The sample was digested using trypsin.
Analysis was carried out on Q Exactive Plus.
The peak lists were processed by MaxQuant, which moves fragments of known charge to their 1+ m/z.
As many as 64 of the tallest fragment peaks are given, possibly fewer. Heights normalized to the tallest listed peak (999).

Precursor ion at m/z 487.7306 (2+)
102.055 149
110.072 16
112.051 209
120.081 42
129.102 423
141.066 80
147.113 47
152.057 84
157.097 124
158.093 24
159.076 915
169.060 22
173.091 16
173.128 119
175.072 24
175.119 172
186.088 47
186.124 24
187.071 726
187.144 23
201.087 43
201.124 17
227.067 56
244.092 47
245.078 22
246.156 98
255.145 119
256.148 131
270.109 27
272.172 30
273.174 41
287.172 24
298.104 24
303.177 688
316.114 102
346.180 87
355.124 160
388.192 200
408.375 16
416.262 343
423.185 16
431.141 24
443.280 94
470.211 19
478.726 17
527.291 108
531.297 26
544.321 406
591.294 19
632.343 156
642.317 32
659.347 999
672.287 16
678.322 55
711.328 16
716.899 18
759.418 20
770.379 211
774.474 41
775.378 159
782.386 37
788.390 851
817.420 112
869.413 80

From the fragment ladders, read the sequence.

Precursor neutral mass is 973.447 Da (m/z 487.7306, charge state 2+).

From a start of water plus a proton (19.018), the y ions read from the C-terminal end:
y1 175.119: +156.101 = R
y2 246.156: +71.037 = A
y3 303.177: +57.021 = G
y4 416.262: +113.085 = L/I
y5 544.321: +128.059 = Q
y6 659.347: +115.026 = D
y7 788.390: +129.043 = E
Remaining mass between the last y ion and MH+: 186.06 = a gap (could be W, or A + D, or E + G, in either order)

b series from the N-terminal end, starting value H+ (1.007):
b? 187.071: +186.064 = a gap (could be W, or A + D, or E + G, in either order)
b? 316.114: +129.043 = E
b? 431.141: +115.027 = D
b? 672.287: +241.146 = a gap (could be L/I + Q, in either order)
From the end of the b ladder to the whole peptide (MH+, less water): 284.16 = a gap (could be Q + R, in either order)

Partial sequence: [186.064]EDQLGAR. Any L could be I.

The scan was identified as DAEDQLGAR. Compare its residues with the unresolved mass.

DA accounts for the 186.064 gap (calc. 186.064).
Calculated mass 973.446 Da; observed 973.447 Da.

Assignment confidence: 0.99
Peak assignments:
659.35  y6
159.08  a2
788.39  y7
187.07  b2
303.18  y3
544.32  y5
416.26  y4
770.38  y7-H2O
175.12  y1
102.06  immonium E
527.29  y5-NH3
316.11  b3
246.16  y2
227.07  int ED-H2O
244.09  int DQ
201.09  int AE
642.32  y6-NH3
158.09  y1-NH3
298.10  b3-H2O
431.14  b4
245.08  int ED
169.06  b2-H2O
478.73  parent-H2O^2+
672.29  b6
173.09  int AE-CO